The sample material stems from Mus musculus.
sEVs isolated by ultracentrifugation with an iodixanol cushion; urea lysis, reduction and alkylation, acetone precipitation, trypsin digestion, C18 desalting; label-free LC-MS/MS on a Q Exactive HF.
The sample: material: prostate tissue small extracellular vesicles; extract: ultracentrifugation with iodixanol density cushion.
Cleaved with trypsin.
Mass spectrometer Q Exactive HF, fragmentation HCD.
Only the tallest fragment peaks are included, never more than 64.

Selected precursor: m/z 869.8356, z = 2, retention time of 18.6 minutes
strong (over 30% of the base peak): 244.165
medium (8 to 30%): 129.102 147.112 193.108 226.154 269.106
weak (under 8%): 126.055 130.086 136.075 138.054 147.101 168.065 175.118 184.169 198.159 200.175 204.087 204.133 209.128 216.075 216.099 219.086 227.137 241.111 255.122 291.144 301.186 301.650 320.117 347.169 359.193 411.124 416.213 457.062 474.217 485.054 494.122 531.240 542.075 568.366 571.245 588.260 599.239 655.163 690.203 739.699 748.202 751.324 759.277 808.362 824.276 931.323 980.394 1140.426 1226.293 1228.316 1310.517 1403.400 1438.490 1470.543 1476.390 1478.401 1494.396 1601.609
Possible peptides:
* HMC[Carbamidomethyl]GLC[Carbamidomethyl]GD[Carbamidomethyl]YNDDPK, 65%
Observed mass: 1737.657 Da
Peak identities: y1+ at 147.11 | y2+ at 244.17 | y3+ at 359.19 | y4+ at 474.22 | y5+ at 588.26 | y6+ at 751.32 | y8+ at 980.39 | y9+ at 1140.43 | y11+ at 1310.52 | y12+ at 1470.54 | y13+ at 1601.61 | b2+ at 269.11 | b5+ at 599.24 | b6+ at 759.28 | y1-H2O+ at 129.10 | y1-NH3+ at 130.09 | y2-H2O+ at 226.15 | y2-NH3+ at 227.14 | b3-H2O+ at 411.12 | a2+ at 241.11 | a5+ at 571.25 | Imm-Y at 136.08